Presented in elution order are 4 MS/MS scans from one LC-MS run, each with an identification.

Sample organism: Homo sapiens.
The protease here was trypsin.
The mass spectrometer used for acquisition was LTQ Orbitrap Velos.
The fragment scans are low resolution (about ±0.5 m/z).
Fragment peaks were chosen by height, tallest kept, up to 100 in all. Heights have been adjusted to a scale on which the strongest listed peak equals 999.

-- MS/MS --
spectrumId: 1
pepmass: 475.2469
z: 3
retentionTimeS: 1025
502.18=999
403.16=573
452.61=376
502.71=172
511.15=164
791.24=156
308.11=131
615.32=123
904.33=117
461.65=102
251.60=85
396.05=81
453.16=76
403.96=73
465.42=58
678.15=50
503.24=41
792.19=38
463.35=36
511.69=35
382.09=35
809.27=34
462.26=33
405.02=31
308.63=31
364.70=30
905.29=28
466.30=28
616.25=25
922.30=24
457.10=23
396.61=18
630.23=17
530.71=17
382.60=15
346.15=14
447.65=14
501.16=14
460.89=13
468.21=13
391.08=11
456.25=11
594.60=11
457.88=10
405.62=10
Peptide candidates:
1) ECDKGYILVGQAK [0.90]
Modifications: none | Protein match: C4b-binding protein alpha chain (C4BPA, P04003) | Position in protein: 453-465 | Taxon: Homo sapiens | Neutral mass: 1422.719 Da
Assignments: y5²⁺ = 251.60; y6²⁺ = 308.11; y7²⁺ = 364.70; b7-H2O²⁺ = 396.05; y4 = 403.16; b8-H2O²⁺ = 452.61; b8²⁺ = 461.65; y5 = 502.18; b9-NH3²⁺ or b9-H2O²⁺ = 502.71; b9²⁺ = 511.15; y6 = 615.32; y6 M+1 = 616.25; b6-H2O = 678.15; b7-H2O = 791.24; b7-H2O M+1 = 792.19; b7 = 809.27; b8-H2O = 904.33; b8-H2O M+1 = 905.29; b8 = 922.30

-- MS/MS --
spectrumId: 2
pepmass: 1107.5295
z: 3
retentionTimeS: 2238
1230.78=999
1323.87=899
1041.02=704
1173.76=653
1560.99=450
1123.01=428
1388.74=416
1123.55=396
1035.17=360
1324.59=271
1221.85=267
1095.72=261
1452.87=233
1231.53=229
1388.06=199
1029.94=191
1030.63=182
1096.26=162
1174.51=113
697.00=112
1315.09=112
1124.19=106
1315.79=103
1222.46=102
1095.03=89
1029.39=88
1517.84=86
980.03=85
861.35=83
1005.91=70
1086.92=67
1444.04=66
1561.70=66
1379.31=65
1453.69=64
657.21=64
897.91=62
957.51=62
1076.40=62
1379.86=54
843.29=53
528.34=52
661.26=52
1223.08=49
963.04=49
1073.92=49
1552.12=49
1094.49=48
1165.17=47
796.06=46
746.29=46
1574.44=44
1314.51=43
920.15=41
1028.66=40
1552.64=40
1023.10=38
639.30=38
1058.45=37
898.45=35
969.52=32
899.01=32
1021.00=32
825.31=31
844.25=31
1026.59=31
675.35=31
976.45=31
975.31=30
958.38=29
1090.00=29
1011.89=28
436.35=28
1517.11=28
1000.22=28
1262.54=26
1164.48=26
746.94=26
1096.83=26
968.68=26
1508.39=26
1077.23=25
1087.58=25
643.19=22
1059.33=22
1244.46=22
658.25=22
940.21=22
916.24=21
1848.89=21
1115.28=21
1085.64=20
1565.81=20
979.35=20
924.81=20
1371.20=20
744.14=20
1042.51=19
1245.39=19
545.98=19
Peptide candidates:
1) TVSEEEWNTGETYTCVVAHEALPNRVTER [0.90]
Modifications: none | Protein match: Immunoglobulin heavy constant mu (IGHM, P01871) | Position in protein: 399-427 | Taxon: Homo sapiens | Neutral mass: 3319.567 Da
Assignments: b6-H2O = 657.21; b6-H2O M+1 = 658.25; b6 = 675.35; y12²⁺ = 697.00; y14²⁺ = 796.06; b7-H2O = 843.29; b7-H2O M+1 = 844.25; b7 = 861.35; y16²⁺ = 897.91; b8 = 975.31; y18²⁺ = 1029.94; y27³⁺ = 1041.02; b9-H2O = 1058.45; b9 = 1076.40; b9 M+1 = 1077.23; y19²⁺ = 1095.03; y20²⁺ = 1123.01; y21²⁺ = 1173.76; y22-H2O²⁺ = 1221.85; y22²⁺ = 1230.78; b11-H2O = 1244.46; b11-H2O M+1 = 1245.39; b11 = 1262.54; y23-NH3²⁺ or y23-H2O²⁺ = 1315.09; y23²⁺ = 1323.87; y24²⁺ = 1388.06; y25²⁺ = 1452.87; y26²⁺ = 1517.11; y27²⁺ = 1560.99

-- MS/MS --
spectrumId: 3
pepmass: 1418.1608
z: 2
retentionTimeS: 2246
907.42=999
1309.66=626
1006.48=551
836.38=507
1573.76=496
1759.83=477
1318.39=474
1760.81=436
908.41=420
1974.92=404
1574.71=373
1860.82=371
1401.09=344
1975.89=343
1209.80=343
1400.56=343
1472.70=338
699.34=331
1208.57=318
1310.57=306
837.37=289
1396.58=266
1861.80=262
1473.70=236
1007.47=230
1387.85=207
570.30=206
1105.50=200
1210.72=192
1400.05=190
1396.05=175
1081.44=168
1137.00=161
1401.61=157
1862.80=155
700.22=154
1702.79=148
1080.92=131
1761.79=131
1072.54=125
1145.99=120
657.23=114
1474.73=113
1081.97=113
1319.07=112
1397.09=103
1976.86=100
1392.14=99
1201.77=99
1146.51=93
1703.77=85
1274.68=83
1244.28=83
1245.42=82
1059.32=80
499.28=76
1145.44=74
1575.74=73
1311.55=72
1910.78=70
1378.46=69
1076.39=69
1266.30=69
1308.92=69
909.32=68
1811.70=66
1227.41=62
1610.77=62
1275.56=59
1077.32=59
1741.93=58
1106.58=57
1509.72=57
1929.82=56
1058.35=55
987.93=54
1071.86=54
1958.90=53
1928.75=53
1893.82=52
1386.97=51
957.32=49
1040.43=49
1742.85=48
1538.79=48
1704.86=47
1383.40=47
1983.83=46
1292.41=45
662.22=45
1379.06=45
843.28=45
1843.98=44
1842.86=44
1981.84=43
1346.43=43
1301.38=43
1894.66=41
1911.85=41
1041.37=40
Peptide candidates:
1) TVSEEEWNTGETYTCVVAHEALPNR [0.90]
Modifications: none | Protein match: Immunoglobulin heavy constant mu (IGHM, P01871) | Position in protein: 399-423 | Taxon: Homo sapiens | Neutral mass: 2834.307 Da
Assignments: y4 = 499.28; y5 = 570.30; b6-H2O = 657.23; y6 = 699.34; y6 M+1 = 700.22; y7 = 836.38; y7 M+1 = 837.37; b7-H2O = 843.28; y8 = 907.42; y8 M+1 = 908.41; b8-H2O = 957.32; y18²⁺ = 987.93; y9 = 1006.48; y9 M+1 = 1007.47; b9-H2O = 1058.35; b9-NH3 = 1059.32; b9 = 1076.39; b9 M+1 = 1077.32; y19²⁺ = 1081.44; y10 = 1105.50; y10 M+1 = 1106.58; y20²⁺ = 1145.99; y11 = 1208.57; y22²⁺ = 1274.68; y12 = 1309.66; y12 M+1 = 1310.57; y23²⁺ = 1318.39; b12-NH3 = 1346.43; y13 = 1472.70; y13 M+1 = 1473.70; y14 = 1573.76; y14 M+1 = 1574.71; b14-NH3 = 1610.77; y15 = 1702.79; y15 M+1 = 1703.77; y16-H2O = 1741.93; y16 = 1759.83; y16 M+1 = 1760.81; b16-H2O = 1811.70; y17-H2O = 1842.86; y17-H2O M+1 = 1843.98; y17 = 1860.82; y17 M+1 = 1861.80; b17-H2O = 1910.78; b17 = 1928.75; b17 M+1 = 1929.82; y18 = 1974.92; y18 M+1 = 1975.89; b18-H2O = 1981.84

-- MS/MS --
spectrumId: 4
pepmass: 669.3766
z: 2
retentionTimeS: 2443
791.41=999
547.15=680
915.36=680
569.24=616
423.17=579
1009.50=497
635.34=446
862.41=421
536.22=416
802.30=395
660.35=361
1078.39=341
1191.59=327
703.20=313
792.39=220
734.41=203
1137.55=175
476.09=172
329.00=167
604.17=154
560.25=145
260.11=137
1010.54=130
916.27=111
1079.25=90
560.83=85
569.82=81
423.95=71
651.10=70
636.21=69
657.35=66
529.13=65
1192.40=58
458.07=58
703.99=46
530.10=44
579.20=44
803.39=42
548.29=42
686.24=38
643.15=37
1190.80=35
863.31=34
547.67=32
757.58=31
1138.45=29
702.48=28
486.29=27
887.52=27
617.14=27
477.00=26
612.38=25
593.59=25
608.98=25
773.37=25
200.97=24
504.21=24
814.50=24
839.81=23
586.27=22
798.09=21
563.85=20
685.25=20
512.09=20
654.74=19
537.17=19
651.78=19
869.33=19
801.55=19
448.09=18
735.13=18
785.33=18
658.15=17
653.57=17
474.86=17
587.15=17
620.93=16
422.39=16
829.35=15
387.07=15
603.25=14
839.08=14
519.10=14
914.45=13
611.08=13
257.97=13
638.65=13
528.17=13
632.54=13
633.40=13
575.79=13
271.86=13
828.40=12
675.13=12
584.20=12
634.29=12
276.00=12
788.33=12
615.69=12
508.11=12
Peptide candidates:
1) AEQFAGVVLYLK [0.99]
Modifications: none | Protein match: Vitamin K-dependent protein S (PROS1, P07225) | Position in protein: 303-314 | Taxon: Homo sapiens | Neutral mass: 1336.739 Da
Assignments: b2 = 200.97; y2 = 260.11; b3 = 329.00; y3 = 423.17; b4-H2O = 458.07; b4 = 476.09; b4 M+1 = 477.00; b5-H2O = 529.13; y4 = 536.22; y4 M+1 = 537.17; b5 = 547.15; y10²⁺ = 569.24; b6-H2O = 586.27; b6 = 604.17; y5 = 635.34; y5 M+1 = 636.21; precursor-H2O²⁺ = 660.35; b7-H2O = 685.25; b7-NH3 = 686.24; b7 = 703.20; y6 = 734.41; y7-H2O = 773.37; y7 = 791.41; y7 M+1 = 792.39; b8 = 802.30; b8 M+1 = 803.39; y8 = 862.41; y8 M+1 = 863.31; b9 = 915.36; b9 M+1 = 916.27; y9 = 1009.50; y9 M+1 = 1010.54; b10 = 1078.39; b10 M+1 = 1079.25; y10 = 1137.55; y10 M+1 = 1138.45; b11 = 1191.59; b11 M+1 = 1192.40